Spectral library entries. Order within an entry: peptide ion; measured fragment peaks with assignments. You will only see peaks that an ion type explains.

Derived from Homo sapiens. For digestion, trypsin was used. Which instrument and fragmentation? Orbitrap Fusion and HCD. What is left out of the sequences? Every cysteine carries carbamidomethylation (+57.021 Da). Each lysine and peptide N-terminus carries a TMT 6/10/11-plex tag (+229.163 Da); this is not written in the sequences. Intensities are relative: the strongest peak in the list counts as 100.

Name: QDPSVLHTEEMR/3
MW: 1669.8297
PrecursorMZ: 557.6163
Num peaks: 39
158.092 10 y1-17
167.081 4 int(PS-18)
175.118 24 y1
185.092 6 int(PS)
203.103 3 int(TE-28)
211.118 3 int(HT-28)
223.155 4 int(LH-28)
230.170 12 intact tag
231.097 7 int(TE)
239.113 8 int(HT)
251.150 10 int(LH)
266.147 3 int(PSV-18)
284.159 4 int(PSV)
289.132 7 y2-17
306.158 38 y2
330.236 4 a1
358.227 18 b1
360.140 6 int(TEE)
392.672 20 y6-18^2+
401.678 15 y6^2+
435.203 9 y3
449.215 4 y7-18^2+
458.216 2 y7^2+
473.254 100 b2
564.241 17 y4
570.306 7 b3
629.347 12 a4
639.326 28 b4-18
647.276 3 y5-18
657.339 59 b4
665.290 61 y5
728.411 38 a5
756.407 46 b5
784.338 10 y6-18
785.325 7 y6-17
802.349 48 y6
869.484 17 b6
915.435 20 y7
1198.581 4 y10
Confidence in the match: 0.99